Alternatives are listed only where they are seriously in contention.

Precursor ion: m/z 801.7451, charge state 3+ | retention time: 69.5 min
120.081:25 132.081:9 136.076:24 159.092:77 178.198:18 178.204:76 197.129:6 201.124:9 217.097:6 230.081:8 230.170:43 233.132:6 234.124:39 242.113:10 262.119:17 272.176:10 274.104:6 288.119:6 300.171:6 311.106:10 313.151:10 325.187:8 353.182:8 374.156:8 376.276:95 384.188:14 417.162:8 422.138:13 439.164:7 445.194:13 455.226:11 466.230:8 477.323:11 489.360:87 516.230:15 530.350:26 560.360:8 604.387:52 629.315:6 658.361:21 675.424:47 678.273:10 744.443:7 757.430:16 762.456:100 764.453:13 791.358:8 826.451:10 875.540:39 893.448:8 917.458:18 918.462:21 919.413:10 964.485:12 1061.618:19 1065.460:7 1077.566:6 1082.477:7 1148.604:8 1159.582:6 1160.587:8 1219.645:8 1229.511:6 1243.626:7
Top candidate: NFTGEEIQYM(+15.99)LWLSADLK(+229.16), confident
Chemical formula: C107[13C]4H168N23[15N]O33S | Calculated monoisotopic mass: 2402.2031 Da | Mass error: +4.3 ppm | Matched intensity: 63% | Source protein: Ornithine transcarbamylase, mitochondrial (Otc, P11725) | Stretches of unproven order: N1-F2, T3-E6
What each peak is:
120.081 25 imm(F)
132.081 9 ?
136.076 24 imm(Y)
159.092 77 imm(W)
178.198 18 ?
178.204 76 ?
197.129 6 ?
201.124 9 internal LS
217.097 6 ?
230.081 8 ?
230.170 43 whole tag
233.132 6 ?
234.124 39 a2
242.113 10 ?
262.119 17 b2
272.176 10 internal LW-CO
274.104 6 internal SAD
288.119 6 internal TGE
300.171 6 internal LW
311.106 10 internal YM(+15.99)
313.151 10 ?
325.187 8 ?
353.182 8 ?
374.156 8 ?
376.276 95 y1
384.188 14 ?
417.162 8 internal TGEE
422.138 13 ?
439.164 7 internal QYM(+15.99)
445.194 13 ?
455.226 11 ?
466.230 8 ?
477.323 11 ?
489.360 87 y2
516.230 15 ?
530.350 26 ?
560.360 8 ?
604.387 52 y3
629.315 6 ?
658.361 21 ?
675.424 47 y4
678.273 10 b6
744.443 7 y5-H2O
757.430 16 ?
762.456 100 y5
764.453 13 ?
791.358 8 b7
826.451 10 ?
875.540 39 y6
893.448 8 ?
917.458 18 ?
918.462 21 ?
919.413 10 b8
964.485 12 ?
1061.618 19 y7
1065.460 7 b9-NH3
1077.566 6 ?
1082.477 7 b9
1148.604 8 ?
1159.582 6 ?
1160.587 8 ?
1219.645 8 ?
1229.511 6 b10
1243.626 7 ?

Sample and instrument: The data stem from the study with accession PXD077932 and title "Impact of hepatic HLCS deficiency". The sample under study is from Mus musculus. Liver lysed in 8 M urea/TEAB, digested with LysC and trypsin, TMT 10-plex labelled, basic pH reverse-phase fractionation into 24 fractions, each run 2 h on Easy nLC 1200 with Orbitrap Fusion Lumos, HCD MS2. Sample conditions: run type: fraction series; material: liver; genotype: Hlcs floxed; time: 24 h fasted; tmt mix: eGFP-injected control and iCre-injected Hlcs liver knockout; fraction: 2. The digesting enzyme was trypsin. Data were collected with HCD fragmentation on Orbitrap Fusion Lumos.